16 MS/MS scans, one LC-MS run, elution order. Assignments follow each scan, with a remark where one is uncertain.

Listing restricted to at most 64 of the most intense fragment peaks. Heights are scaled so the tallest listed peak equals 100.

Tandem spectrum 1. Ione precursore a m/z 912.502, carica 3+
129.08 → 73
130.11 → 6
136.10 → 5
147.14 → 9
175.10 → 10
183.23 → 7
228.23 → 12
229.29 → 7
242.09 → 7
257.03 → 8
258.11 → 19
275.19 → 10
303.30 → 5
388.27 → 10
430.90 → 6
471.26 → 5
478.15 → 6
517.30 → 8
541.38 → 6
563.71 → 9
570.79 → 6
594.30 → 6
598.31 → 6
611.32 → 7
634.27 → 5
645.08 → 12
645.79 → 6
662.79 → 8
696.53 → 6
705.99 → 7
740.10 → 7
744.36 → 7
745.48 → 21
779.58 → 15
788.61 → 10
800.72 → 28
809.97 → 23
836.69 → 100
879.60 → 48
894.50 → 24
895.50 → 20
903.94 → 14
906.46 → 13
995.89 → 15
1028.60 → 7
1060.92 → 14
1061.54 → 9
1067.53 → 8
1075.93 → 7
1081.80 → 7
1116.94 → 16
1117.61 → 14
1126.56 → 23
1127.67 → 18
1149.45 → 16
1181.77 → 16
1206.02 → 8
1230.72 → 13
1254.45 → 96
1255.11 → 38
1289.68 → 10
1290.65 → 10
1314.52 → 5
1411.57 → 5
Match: VKPLLQANRFDEELHAKEVELQK via the M+1 peak 99%
Modified residues: none | Share of listed intensity explained: 51% | Cleavages seen: 11 of 22
Peaks accounted for:
- y1-H2O, 129.08
- y1, 147.14
- b2, 228.23
- y2-H2O, 257.03
- y2-NH3, 258.11
- y2, 275.19
- y3, 388.27
- y4, 517.30
- y9^2, 541.38
- y11^2 or y16^3, 662.79
- y6, 745.48
- y21^3, 836.69
- y22^3, 879.60
- parent-H2O^3, 906.46
- b17^2, 995.89
- y17^2, 1028.60
- y9, 1081.80
- y19^2, 1149.45
- y20^2, 1206.02
- b21^2, 1230.72
- y21^2, 1254.45

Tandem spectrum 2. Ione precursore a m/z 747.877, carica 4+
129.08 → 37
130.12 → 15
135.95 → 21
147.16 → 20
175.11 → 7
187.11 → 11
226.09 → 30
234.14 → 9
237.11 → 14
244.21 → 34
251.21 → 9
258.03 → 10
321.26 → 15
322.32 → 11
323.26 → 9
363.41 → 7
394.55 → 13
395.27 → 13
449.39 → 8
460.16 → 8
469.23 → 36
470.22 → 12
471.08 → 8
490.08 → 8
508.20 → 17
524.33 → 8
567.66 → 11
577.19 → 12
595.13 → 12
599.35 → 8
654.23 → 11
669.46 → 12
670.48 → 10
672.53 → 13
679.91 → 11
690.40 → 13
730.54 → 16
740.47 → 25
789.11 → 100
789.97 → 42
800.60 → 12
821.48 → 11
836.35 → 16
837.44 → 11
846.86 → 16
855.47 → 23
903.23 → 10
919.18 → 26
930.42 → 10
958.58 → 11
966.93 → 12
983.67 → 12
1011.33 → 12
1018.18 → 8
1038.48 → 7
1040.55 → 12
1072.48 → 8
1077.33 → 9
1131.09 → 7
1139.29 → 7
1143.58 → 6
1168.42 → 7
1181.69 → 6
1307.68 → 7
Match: EHQLSLQTCQENPPAQEAQSVSIPKPK via the M+1 peak 80% or EHQLSLQTCQEN[+0.9840]PPAQEAQSVSIPKPK 5%
Peaks accounted for under the best match:
- y1-H2O, 129.08
- y1, 147.16
- y2-H2O, 226.09
- y2, 244.21
- b3, 395.27
- y4, 469.23
- y4 13C, 470.22
- b4, 508.20
- b5-H2O, 577.19
- b5, 595.13
- y6, 669.46
- b6-H2O, 690.40
- y14^2, 740.47
- y15^2, 789.11
- b7, 836.35
- y8, 855.47
- b16^2, 903.23
- b17-H2O^2, 958.58
- y9, 983.67
- b9, 1040.55
- b10, 1168.42

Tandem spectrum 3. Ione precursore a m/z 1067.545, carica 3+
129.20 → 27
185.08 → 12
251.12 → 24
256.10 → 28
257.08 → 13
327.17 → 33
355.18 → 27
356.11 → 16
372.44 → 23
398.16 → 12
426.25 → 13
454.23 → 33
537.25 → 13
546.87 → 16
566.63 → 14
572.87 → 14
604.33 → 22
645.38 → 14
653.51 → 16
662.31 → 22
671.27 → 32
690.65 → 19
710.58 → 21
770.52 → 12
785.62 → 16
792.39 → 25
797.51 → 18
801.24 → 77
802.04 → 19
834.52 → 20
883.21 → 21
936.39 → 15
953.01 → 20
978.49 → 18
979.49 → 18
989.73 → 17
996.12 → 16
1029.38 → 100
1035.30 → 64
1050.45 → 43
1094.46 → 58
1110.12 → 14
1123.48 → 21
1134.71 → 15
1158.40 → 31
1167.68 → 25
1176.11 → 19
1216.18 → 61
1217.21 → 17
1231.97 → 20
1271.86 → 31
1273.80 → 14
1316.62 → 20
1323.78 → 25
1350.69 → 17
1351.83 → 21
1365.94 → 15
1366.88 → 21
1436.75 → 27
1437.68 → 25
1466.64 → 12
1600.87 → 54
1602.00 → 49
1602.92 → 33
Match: SPAVVTSKPNENVLPASSSLKPVSANSS[+79.9663]PQK 55% or SPAVVTSKPNENVLPASSSLKPVSANS[+79.9663]SPQK 20% or SPAVVTSKPNENVLPASSSLKPVS[+79.9663]ANSSPQK 10%
Too few site-determining ions to place the modification firmly.
Peaks accounted for under the best match:
- b2, 185.08
- b3, 256.10
- a4, 327.17
- b4, 355.18
- a5, 426.25
- b5, 454.23
- b6-H2O, 537.25
- b13^2, 662.31
- b8, 770.52
- y16-H3PO4^2, 785.62
- b24^3, 797.51
- y16^2, 834.52
- parent-H3PO4^3, 1035.30
- y10, 1094.46
- y22^2, 1167.68
- y23^2, 1216.18
- y25^2 or b13, 1323.78
- b14, 1436.75
- b14 13C, 1437.68

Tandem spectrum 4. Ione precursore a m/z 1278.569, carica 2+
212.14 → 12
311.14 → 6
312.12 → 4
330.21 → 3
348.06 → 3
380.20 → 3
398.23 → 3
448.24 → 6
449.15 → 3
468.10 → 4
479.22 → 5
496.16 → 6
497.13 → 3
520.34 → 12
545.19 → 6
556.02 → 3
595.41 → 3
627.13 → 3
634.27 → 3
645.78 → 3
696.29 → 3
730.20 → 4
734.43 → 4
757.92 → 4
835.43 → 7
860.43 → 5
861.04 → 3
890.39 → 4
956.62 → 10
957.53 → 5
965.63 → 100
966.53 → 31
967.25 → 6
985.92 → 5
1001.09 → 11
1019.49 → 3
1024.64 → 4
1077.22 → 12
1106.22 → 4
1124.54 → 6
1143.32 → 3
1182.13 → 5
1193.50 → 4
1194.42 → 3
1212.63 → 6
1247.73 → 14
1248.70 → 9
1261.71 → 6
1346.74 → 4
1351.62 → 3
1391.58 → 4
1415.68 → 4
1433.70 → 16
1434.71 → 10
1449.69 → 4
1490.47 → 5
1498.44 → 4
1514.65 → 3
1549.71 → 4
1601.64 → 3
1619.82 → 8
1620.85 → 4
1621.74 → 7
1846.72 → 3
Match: MSGEC[+47.9847]APNVSVSVSTSHTTISGGGSR 35%
Peaks accounted for:
- y6, 520.34
- b5, 556.02
- b6, 627.13
- a7, 696.29
- y8, 734.43
- y16-H2O^2, 757.92
- y9, 835.43
- y20-H2O^2, 956.62
- y20^2, 965.63
- y21^2, 1001.09
- b12-NH3, 1193.50
- b12-NH3 13C, 1194.42
- y13, 1247.73
- y13 13C, 1248.70
- y14, 1346.74
- y15-H2O, 1415.68
- y15, 1433.70
- y15 13C, 1434.71
- y17, 1619.82
- y17 13C, 1620.85

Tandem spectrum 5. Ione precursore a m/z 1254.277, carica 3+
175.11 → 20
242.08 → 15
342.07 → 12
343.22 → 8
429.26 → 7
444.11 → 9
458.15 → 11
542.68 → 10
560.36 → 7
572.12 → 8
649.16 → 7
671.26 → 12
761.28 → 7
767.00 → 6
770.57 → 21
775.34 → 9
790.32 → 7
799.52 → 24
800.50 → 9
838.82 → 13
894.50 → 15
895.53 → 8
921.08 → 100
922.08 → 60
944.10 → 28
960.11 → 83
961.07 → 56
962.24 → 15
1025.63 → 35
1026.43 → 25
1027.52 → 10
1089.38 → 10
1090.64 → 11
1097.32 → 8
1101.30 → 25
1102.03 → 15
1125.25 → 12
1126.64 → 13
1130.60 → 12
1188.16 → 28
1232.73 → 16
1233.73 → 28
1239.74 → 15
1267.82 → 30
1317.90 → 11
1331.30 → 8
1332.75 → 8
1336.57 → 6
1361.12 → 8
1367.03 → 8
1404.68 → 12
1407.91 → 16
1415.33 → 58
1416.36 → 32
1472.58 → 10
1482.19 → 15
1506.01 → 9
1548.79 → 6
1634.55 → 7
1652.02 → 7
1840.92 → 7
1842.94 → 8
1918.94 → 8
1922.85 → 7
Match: LQESPEDMPAGQTPHTTILYGHNDLVDKVQPGDR via the M+2 peak 90%
Modified residues: none | Share of listed intensity explained: 27% | Cleavages seen: 13 of 33
Peaks accounted for:
- y1, 175.11
- b2, 242.08
- y4, 444.11
- b4, 458.15
- y5, 572.12
- y6, 671.26
- y14^2, 775.34
- y7, 799.52
- y7 13C, 800.50
- y26^3, 944.10
- y30^3, 1101.30
- b21-H2O^2, 1125.25
- y10, 1126.64
- y31^3 or y20-H2O^2, 1130.60
- y21^2, 1188.16
- y24^2, 1331.30
- y25^2, 1367.03
- y26^2, 1415.33

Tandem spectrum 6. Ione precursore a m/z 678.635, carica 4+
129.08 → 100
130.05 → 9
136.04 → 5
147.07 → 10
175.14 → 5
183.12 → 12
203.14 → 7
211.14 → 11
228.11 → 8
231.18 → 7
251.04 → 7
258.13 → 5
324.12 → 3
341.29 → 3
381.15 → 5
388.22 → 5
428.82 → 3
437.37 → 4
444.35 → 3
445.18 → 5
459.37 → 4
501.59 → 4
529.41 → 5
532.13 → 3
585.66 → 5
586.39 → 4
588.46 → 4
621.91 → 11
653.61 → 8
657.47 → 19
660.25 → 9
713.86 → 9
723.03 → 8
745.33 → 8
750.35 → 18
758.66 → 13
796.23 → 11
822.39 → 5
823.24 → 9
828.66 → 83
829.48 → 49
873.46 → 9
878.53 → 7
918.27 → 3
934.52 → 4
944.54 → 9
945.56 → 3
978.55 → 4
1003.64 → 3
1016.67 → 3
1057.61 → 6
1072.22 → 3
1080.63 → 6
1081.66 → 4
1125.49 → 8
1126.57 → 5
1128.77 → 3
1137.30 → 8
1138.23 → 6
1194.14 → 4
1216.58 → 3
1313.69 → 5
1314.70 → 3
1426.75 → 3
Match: VKPLLQANRFDEELLAKEVELQK via the M+1 peak 99%
Modified residues: none | Share of listed intensity explained: 54% | Cleavages seen: 12 of 22
Peaks accounted for:
- y1-H2O, 129.08
- y1, 147.07
- b2-NH3, 211.14
- b2, 228.11
- y2-NH3, 258.13
- y3, 388.22
- y7^2, 437.37
- y9^2, 529.41
- y6, 745.33
- b7, 750.35
- y19^3, 758.66
- y20^3, 796.23
- y21^3, 828.66
- y7, 873.46
- y8, 944.54
- y8 13C, 945.56
- b9-NH3, 1003.64
- y17^2, 1016.67
- y9, 1057.61
- y18^2, 1080.63
- y19^2, 1137.30
- y20^2, 1194.14

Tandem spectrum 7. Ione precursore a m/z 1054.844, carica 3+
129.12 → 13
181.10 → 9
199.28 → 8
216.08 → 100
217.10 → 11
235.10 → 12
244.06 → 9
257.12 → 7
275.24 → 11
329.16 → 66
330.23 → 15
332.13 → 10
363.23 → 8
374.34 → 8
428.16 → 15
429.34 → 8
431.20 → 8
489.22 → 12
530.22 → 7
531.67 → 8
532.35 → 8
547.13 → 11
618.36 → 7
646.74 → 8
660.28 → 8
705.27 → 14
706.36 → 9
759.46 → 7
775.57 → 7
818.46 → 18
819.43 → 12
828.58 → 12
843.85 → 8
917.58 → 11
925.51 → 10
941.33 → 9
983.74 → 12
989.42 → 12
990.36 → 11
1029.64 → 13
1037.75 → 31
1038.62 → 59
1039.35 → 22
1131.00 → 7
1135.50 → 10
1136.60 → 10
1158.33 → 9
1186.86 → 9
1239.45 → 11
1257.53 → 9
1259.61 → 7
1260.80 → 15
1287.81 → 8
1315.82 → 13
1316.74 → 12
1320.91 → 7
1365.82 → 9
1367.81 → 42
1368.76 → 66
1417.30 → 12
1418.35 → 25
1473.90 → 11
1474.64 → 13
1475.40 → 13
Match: SQLVSQMEAIPHKDTMTESMVLSEDVQK via the M+1 peak 98%
Modified residues: none | Share of listed intensity explained: 41% | Cleavages seen: 13 of 27
Peaks accounted for:
- b2, 216.08
- y2-H2O, 257.12
- y2, 275.24
- b3, 329.16
- y3, 374.34
- b4, 428.16
- y4, 489.22
- y5, 618.36
- y17^3, 660.28
- y6, 705.27
- y7, 818.46
- y7 13C, 819.43
- y8, 917.58
- y17^2, 989.42
- y18^2, 1037.75
- y10, 1135.50
- y24^2, 1367.81
- y25^2, 1417.30
- y26^2, 1473.90

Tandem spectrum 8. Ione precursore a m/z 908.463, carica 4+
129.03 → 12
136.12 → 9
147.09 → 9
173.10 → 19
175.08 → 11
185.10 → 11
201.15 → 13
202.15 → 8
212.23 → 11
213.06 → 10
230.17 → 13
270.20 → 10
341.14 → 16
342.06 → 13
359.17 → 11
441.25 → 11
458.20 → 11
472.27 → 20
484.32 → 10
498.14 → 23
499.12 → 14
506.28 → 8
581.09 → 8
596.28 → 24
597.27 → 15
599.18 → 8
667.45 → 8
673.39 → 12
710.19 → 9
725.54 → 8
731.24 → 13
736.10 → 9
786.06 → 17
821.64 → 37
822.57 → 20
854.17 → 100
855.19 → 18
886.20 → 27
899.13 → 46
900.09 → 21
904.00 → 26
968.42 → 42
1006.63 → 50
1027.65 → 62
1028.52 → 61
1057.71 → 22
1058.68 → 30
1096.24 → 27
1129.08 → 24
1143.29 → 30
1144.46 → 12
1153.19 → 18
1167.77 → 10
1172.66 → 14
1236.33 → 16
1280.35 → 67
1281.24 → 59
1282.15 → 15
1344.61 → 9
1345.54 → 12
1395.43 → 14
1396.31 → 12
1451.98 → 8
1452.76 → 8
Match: QTEVGVLLTEPGTLHPADEPRTDGGGAAADNGITIR via the M+2 peak 90%
Modified residues: none | Share of listed intensity explained: 48% | Cleavages seen: 14 of 35
Peaks accounted for:
- y1, 175.08
- b2-H2O, 212.23
- b2, 230.17
- y2-H2O, 270.20
- b3-H2O, 341.14
- b3, 359.17
- b4-NH3, 441.25
- b4, 458.20
- y4-H2O, 484.32
- b5-NH3, 498.14
- b6-H2O, 596.28
- y6, 673.39
- y22-NH3^3, 725.54
- y22^3, 731.24
- y25^3 or y17^2, 821.64
- y26^3, 854.17
- y18^2, 886.20
- y29^3, 968.42
- y21^2, 1027.65
- y11, 1058.68
- y22^2, 1096.24
- b11 or y35^3, 1167.77
- y13, 1172.66
- y26^2, 1280.35
- y27^2, 1344.61
- y28^2, 1395.43
- y29^2, 1451.98

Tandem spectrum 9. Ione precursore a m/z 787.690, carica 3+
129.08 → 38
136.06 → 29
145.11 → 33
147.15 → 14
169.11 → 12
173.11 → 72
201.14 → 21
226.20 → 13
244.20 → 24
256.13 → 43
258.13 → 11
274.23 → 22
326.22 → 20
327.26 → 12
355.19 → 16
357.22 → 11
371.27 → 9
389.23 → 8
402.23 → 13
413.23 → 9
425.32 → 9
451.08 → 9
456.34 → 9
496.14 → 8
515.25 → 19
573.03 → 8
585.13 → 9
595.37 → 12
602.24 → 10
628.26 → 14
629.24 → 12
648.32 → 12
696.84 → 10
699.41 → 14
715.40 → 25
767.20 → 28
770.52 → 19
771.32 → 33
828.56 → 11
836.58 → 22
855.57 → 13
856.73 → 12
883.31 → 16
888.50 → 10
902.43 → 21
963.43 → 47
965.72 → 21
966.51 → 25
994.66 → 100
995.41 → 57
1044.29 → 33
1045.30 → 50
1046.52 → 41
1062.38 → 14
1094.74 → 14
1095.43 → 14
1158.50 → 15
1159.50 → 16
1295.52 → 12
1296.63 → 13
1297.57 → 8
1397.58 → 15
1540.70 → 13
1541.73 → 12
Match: TATVGGAMMGSTHIYDMATAMSR via the M+1 peak 90%
Modified residues: none | Share of listed intensity explained: 48% | Cleavages seen: 10 of 22
Peaks accounted for:
- immonium Y, 136.06
- a2, 145.11
- b2, 173.11
- b6^2 or y2-H2O, 244.20
- b3-H2O, 256.13
- b3, 274.23
- b4-H2O, 355.19
- a5, 402.23
- y11^2, 648.32
- y7, 767.20
- y14^2, 771.32
- y15^2, 836.58
- y18^2, 965.72
- y19^2, 994.66
- y20^2, 1044.29
- y9, 1045.30
- y21^2, 1094.74
- y10, 1158.50
- y11, 1295.52
- y11 13C, 1296.63
- y14, 1540.70
- y14 13C, 1541.73

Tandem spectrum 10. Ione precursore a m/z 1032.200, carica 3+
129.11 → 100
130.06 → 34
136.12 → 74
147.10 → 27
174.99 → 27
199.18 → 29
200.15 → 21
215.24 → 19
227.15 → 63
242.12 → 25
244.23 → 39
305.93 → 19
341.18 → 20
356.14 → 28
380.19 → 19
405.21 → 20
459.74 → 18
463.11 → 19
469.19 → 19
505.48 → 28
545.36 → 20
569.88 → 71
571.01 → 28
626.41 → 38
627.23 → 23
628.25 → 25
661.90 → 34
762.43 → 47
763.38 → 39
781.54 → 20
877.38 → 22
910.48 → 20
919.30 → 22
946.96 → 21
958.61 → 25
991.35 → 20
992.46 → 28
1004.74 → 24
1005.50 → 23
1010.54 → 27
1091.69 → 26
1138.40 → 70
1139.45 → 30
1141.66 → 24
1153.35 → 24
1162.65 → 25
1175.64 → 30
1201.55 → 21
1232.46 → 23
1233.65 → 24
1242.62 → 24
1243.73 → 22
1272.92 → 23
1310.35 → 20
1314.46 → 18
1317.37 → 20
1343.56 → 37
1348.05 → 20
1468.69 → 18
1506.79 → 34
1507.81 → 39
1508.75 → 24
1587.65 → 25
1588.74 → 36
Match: RGIATEPQGVEIALAPEELELDPSAMTQK via the M+1 peak 90%
Modified residues: none | Share of listed intensity explained: 37% | Cleavages seen: 11 of 28
Peaks accounted for:
- a1 or y1-H2O, 129.11
- y1, 147.10
- b4-H2O, 380.19
- b10^2, 505.48
- b11^2, 569.88
- b12^2, 626.41
- b6, 628.25
- b13^2, 661.90
- y7, 762.43
- y8, 877.38
- b9, 910.48
- b10-NH3, 992.46
- b11, 1138.40
- b11 13C, 1139.45
- y11, 1232.46
- y23^2 or b12-H2O, 1233.65
- b15, 1506.79
- b15 13C, 1507.81
- y14, 1587.65

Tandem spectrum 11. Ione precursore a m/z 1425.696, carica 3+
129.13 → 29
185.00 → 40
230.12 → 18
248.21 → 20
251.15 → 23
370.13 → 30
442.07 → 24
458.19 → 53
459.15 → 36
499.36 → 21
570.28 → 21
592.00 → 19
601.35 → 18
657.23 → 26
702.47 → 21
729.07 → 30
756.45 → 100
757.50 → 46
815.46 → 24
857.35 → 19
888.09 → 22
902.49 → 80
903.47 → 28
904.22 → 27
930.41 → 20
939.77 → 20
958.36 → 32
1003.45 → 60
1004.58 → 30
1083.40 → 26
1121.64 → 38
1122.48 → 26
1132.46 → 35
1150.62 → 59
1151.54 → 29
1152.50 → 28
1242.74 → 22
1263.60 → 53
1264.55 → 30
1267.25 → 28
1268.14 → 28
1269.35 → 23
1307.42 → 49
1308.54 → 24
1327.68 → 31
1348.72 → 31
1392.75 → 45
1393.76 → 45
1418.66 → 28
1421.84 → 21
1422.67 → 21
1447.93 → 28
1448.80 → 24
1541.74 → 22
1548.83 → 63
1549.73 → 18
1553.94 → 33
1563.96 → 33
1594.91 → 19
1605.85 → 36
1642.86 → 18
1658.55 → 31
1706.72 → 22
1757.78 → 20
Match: TNRGEVVTTYGELQGTTWNGGSGSNTNVELFTSLDEPLTK via the M+2 peak 90% or TNRGEVVTTYGELQGTTWN[+0.9840]GGSGSNTNVELFTSLDEPLTK via the M+1 peak 10%
The 1 Da shift has two readings: isotope or deamidation.
Modified residues: none | Share of listed intensity explained: 55% | Cleavages seen: 16 of 39
Peaks accounted for under the best match:
- y1-H2O, 129.13
- y2-H2O or y4^2, 230.12
- y2, 248.21
- y4, 458.19
- y5-NH3, 570.28
- b6, 657.23
- y6, 702.47
- b7, 756.45
- b7 13C, 757.50
- y7, 815.46
- b8, 857.35
- y8, 902.49
- y8 13C, 903.47
- b9, 958.36
- y9, 1003.45
- y9 13C, 1004.58
- b20^2 or y21^2, 1083.40
- b10, 1121.64
- b10 13C, 1122.48
- y10, 1150.62
- y10 13C, 1151.54
- y11, 1263.60
- y11 13C, 1264.55
- b12, 1307.42
- b12 13C, 1308.54
- y12, 1392.75
- y12 13C, 1393.76
- y14, 1605.85
- y31^2, 1658.55
- b16 or y15, 1706.72

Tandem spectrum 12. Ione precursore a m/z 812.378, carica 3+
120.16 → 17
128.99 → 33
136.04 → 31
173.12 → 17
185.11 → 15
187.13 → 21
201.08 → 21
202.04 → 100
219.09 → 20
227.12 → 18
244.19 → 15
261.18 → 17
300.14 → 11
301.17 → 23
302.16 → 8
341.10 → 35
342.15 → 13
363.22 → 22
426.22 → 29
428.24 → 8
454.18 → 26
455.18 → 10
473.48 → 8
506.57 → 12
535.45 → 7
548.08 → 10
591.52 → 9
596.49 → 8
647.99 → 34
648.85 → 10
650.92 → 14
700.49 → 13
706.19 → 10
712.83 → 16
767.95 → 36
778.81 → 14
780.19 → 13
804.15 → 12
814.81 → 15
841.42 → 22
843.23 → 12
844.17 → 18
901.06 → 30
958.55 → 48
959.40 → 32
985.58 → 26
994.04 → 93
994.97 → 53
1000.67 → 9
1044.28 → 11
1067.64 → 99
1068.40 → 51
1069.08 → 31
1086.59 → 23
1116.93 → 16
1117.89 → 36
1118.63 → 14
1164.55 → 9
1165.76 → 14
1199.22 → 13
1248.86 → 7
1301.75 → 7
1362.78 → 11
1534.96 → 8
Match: SNVFADDEFDIFSRDVVDTSR via the M+1 peak 99%
Modified residues: none | Share of listed intensity explained: 39% | Cleavages seen: 10 of 20
Peaks accounted for:
- immonium F, 120.16
- b2-NH3, 185.11
- b2, 202.04
- y2-H2O, 244.19
- b3, 301.17
- y3, 363.22
- y10^2, 591.52
- y11^2, 647.99
- y13^2, 778.81
- y14^2, 843.23
- y15^2, 901.06
- y16^2, 958.55
- y17^2, 994.04
- y18^2, 1067.64
- y19^2, 1116.93
- y10-NH3, 1164.55

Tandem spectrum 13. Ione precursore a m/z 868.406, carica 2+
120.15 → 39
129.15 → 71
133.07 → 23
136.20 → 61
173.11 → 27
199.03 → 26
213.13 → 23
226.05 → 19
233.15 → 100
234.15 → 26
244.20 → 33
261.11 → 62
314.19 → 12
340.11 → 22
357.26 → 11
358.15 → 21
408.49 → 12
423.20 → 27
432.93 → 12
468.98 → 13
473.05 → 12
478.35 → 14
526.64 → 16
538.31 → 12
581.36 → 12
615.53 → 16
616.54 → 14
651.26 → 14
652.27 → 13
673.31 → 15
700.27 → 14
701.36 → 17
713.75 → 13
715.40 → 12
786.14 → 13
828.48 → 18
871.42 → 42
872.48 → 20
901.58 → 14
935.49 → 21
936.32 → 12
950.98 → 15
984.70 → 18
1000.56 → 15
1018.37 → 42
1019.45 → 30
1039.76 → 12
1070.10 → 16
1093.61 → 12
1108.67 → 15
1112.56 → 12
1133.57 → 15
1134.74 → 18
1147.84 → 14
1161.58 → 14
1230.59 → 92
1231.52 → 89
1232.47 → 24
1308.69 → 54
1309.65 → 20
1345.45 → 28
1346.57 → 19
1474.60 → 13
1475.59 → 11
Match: FLEDPDFGYIDFTR via the M+1 peak 99%
Modified residues: none | Share of listed intensity explained: 45% | Cleavages seen: 9 of 13
Peaks accounted for:
- immonium Y, 136.20
- a2, 233.15
- b2, 261.11
- y3, 423.20
- y4, 538.31
- y5, 651.26
- y11^2, 673.31
- b6-NH3, 700.27
- y7, 871.42
- y7 13C, 872.48
- y8, 1018.37
- y8 13C, 1019.45
- y9, 1133.57
- y10, 1230.59
- y10 13C, 1231.52
- y11, 1345.45
- y11 13C, 1346.57
- y12, 1474.60
- y12 13C, 1475.59

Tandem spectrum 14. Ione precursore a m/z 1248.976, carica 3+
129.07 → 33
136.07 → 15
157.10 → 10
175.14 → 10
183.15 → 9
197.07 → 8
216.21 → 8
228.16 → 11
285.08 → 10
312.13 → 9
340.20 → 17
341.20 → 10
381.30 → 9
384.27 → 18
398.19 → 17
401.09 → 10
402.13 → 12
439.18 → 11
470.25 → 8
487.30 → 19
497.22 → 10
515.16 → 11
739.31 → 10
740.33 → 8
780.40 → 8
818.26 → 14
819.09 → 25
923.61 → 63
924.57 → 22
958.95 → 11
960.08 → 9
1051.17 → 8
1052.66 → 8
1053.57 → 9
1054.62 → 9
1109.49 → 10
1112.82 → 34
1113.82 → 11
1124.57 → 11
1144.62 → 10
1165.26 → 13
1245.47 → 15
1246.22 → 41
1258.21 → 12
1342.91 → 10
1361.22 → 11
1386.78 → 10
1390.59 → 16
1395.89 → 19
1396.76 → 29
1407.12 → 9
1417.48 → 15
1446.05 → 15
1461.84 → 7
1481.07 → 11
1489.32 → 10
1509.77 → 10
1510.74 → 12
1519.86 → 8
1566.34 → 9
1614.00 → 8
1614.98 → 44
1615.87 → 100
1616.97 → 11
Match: GVSSALPLEVTAQPVLGYDPLPPSDSIMSYTRPER via the M+2 peak 90%
Modified residues: none | Share of listed intensity explained: 34% | Cleavages seen: 11 of 34
Peaks accounted for:
- a2, 129.07
- immonium Y, 136.07
- b2, 157.10
- y1, 175.14
- a3, 216.21
- b5-H2O or y3-NH3, 384.27
- y3, 401.09
- b5, 402.13
- a6, 487.30
- b6-H2O, 497.22
- b6, 515.16
- y16^2, 923.61
- y18-H2O^2, 1053.57
- y22^2, 1245.47
- y25-H2O^2, 1386.78
- y25^2, 1395.89
- b29^2, 1461.84
- y27^2, 1509.77
- y28^2, 1566.34
- y29^2, 1614.98

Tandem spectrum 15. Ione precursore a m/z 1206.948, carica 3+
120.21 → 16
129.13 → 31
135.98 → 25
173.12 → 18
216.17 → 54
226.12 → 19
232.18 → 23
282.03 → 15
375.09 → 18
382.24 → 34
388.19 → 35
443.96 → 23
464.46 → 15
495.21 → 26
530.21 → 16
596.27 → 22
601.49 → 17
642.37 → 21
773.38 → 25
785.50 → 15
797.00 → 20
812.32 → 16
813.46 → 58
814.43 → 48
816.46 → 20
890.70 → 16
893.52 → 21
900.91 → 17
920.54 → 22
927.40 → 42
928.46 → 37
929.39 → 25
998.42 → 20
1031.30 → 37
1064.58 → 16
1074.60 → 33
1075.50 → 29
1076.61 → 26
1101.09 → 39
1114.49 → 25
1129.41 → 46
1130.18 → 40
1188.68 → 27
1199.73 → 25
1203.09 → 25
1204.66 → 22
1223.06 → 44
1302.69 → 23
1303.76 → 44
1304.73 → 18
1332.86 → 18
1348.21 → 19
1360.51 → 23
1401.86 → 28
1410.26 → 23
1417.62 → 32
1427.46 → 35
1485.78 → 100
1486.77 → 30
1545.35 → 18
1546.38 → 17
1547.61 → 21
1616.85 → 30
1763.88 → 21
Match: LNSKPQELTDAYGPPSNFLEIDIFN[+0.9840]PQTVGVGR via the M+1 peak 70% or LNSKPQELTDAYGPPSNFLEIDIFNPQ[+0.9840]TVGVGR via the M+1 peak 15%
Peaks accounted for under the best match:
- immonium Y, 135.98
- y2, 232.18
- y4, 388.19
- y14^2, 773.38
- y8, 813.46
- b8-NH3, 893.52
- y9, 928.46
- y9 13C, 929.39
- y10, 1075.50
- y20^2, 1101.09
- y21^2, 1129.41
- y11, 1188.68
- y12, 1303.76
- y12 13C, 1304.73
- b12, 1360.51
- b13, 1417.62

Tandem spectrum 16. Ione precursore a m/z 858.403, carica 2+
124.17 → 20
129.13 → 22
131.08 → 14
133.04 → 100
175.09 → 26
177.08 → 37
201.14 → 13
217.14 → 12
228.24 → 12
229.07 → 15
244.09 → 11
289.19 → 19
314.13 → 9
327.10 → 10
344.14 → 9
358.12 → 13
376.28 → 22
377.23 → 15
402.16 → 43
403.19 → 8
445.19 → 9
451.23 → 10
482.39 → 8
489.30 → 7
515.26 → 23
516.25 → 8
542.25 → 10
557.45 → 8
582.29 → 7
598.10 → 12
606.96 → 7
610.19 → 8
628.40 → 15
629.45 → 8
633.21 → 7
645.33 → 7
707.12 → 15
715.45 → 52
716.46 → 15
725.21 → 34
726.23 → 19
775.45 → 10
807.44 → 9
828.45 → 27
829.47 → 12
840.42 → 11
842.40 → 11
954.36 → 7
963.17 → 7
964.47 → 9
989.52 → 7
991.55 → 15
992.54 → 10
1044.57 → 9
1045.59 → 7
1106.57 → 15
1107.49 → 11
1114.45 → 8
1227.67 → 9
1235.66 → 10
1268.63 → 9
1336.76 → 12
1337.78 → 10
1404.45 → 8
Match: M[+15.9949]PC[+31.9898]TEDYLSLILNR 90%
Modified residues: oxidation on M1 and dioxidation on C3 | Share of listed intensity explained: 44% | Cleavages seen: 11 of 13
Peaks accounted for:
- y1, 175.09
- a2, 217.14
- y2, 289.19
- y3, 402.16
- y3 13C, 403.19
- y4, 515.26
- y4 13C, 516.25
- a5, 582.29
- b5, 610.19
- y5, 628.40
- b6-H2O, 707.12
- y6, 715.45
- y6 13C, 716.46
- b6, 725.21
- b6 13C, 726.23
- y7, 828.45
- y7 13C, 829.47
- y8, 991.55
- y8 13C, 992.54
- y9, 1106.57
- y9 13C, 1107.49
- y10, 1235.66
- y11, 1336.76
- y11 13C, 1337.78

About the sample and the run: Source organism: Xenopus laevis. Experimental condition: material: egg extract; extract: biotinylated H3.3 N-terminal tail peptide pull-down, streptavidin beads. The digest was prepared with trypsin. The instrument was Orbitrap Fusion, and the fragmentation method was HCD. Low-resolution MS/MS; allow 0.5 m/z on fragment masses.